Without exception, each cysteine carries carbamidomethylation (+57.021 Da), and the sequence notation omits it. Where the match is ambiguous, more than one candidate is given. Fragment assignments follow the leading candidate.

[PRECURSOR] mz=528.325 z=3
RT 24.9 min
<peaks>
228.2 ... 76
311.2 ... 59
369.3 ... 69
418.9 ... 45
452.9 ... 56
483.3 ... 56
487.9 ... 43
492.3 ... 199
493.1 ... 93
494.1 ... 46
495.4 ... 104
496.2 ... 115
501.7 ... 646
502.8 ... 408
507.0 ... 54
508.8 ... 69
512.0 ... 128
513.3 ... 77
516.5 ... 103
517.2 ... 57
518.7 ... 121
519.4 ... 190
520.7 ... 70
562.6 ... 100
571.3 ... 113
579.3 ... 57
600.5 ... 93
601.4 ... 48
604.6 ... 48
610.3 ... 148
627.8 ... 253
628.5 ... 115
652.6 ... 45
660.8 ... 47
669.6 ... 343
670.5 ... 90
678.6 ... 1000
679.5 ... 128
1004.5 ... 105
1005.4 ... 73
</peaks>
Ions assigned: y6 at 600.5; y7++ +H at 369.3; y10 +PAV at 1004.5; y11++ +H at 571.3; y12++ +L at 627.8; y13++ +T at 678.6; y13+++ at 452.9; y14+++ +K at 495.4; b5 at 579.3; b9++ at 492.3; b13++ at 669.6; b3-H2O at 311.2; b9-H2O++ at 483.3; b10-H2O++ at 518.7; y6 iso1 at 601.4; y10 iso1 at 1005.4
What it could be:
1. VKTLHPAVHAGILAR [almost certain]
Modifications: none; Elemental formula: C72H123N23O17; Calculated mass: 1581.9467 Da; Intensity explained: 48%; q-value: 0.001; From protein: Bifunctional purine biosynthesis protein ATIC (ATIC, P31939); Organism: Homo sapiens; Order not fixed by the main ion series: P6-V8, A10-L13, A14-R15

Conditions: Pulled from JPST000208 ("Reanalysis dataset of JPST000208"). Organism: Homo sapiens. Sample details: material: cultured cells; health: colorectal cancer; mixed cell lines: SW480 (non-metastatic) and SW620 (metastatic). Enzyme: trypsin. Acquisition instrument: LTQ Orbitrap Velos. Expect fragment mass errors of up to 0.5 m/z.